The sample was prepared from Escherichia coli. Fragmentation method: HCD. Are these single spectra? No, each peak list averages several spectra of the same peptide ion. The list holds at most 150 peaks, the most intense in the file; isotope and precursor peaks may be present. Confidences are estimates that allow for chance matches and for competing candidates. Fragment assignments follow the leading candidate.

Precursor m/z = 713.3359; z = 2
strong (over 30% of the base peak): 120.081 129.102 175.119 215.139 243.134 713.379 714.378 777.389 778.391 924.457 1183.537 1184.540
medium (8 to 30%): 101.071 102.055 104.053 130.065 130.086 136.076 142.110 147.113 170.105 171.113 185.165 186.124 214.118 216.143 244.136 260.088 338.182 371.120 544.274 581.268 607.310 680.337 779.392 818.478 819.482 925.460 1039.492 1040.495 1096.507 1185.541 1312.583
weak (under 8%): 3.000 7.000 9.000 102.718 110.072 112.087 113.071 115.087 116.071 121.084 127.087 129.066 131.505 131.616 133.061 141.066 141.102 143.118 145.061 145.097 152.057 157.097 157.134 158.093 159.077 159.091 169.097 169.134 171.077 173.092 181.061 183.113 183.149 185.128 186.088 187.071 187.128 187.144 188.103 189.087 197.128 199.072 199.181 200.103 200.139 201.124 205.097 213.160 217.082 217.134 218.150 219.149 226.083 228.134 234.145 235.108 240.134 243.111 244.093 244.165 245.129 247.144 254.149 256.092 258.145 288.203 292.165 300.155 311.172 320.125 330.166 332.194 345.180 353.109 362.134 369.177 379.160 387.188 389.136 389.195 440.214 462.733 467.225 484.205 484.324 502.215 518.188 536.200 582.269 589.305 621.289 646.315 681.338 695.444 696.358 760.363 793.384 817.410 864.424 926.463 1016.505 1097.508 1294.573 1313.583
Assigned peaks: y1 (175.119) | y2 (338.182) | y3 (467.225) | y4 (581.268) | y5 (680.337) | y6 (777.389) | y6^2+ (389.195) | y7 (924.457) | y7^2+ (462.733) | y8 (1039.492) | y9 (1096.507) | y10 (1183.537) | y11 (1312.583) | b2 (243.134) | b3 (330.166) | b4 (387.188) | b5 (502.215) | y1-NH3 (158.093) | y6-NH3 (760.363) | y11-H2O (1294.573) | b4-H2O (369.177) | b5-H2O (484.205) | a2 (215.139) | internal-SG (145.061) | internal-PV-CO (169.134) | internal-VN-CO (186.124) | internal-ES-CO (189.087) | internal-PV (197.128) | internal-ES-H2O (199.072) | internal-VN (214.118) | internal-ES (217.082) | internal-FP-CO (217.134) | internal-NE-H2O (226.083) | internal-NE (244.093) | internal-FP (245.129) | internal-SGD (260.088) | internal-PVN (311.172) | internal-GDF (320.125) | internal-ESGD (389.136) | internal-PVNE (440.214) | immonium E (102.055) | immonium R-NH3 (112.087) | immonium F (120.081) | immonium Y (136.076) | immonium F isotope (121.084) | internal-VN-CO isotope (187.128) | a2 isotope (216.143) | b2 isotope (244.136) | y4 isotope (582.269) | y5 isotope (681.338) | y6 isotope (778.391) | y6 2nd isotope (779.392) | y7 isotope (925.460) | y7 2nd isotope (926.463) | y8 isotope (1040.495) | y9 isotope (1097.508) | y10 isotope (1184.540) | y10 2nd isotope (1185.541) | y11 isotope (1313.583)
Top candidate: IESGDFPVNEYR [99%]
PTMs: none; Cleavages seen: 11 of 11; Order not fixed by the main ion series: none